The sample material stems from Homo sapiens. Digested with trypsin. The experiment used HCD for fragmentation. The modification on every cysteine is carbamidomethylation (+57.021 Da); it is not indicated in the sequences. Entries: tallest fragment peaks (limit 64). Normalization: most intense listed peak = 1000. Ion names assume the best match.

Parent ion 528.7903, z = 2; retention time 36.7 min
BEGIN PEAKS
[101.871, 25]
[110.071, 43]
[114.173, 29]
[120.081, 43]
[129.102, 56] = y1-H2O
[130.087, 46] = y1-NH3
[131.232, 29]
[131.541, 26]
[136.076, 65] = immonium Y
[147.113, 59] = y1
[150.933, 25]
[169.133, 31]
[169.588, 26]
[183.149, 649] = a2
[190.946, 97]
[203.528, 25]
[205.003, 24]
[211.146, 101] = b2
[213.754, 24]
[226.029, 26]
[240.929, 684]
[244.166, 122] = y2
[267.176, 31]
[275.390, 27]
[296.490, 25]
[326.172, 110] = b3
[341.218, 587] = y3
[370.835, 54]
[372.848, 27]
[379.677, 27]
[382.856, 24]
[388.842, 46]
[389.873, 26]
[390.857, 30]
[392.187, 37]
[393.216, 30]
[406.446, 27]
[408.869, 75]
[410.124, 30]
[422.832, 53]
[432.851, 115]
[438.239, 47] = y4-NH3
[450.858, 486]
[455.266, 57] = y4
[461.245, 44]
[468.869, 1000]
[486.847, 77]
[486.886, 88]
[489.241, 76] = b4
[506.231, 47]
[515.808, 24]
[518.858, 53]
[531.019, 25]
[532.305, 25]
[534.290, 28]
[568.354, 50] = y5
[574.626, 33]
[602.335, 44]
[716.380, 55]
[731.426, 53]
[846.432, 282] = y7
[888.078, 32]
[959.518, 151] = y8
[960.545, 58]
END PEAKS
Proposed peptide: PIDYLNPPK, probability 0.99
Modifications: none
Formula: C50H77N11O14
Calculated mass: 1055.5651 Da
Precursor mass error: +0.9 ppm
Share of listed intensity explained: 38%
Backbone bonds with an ion: 8 of 8
Measured neutral mass: 1055.566 Da
Order taken from the database: none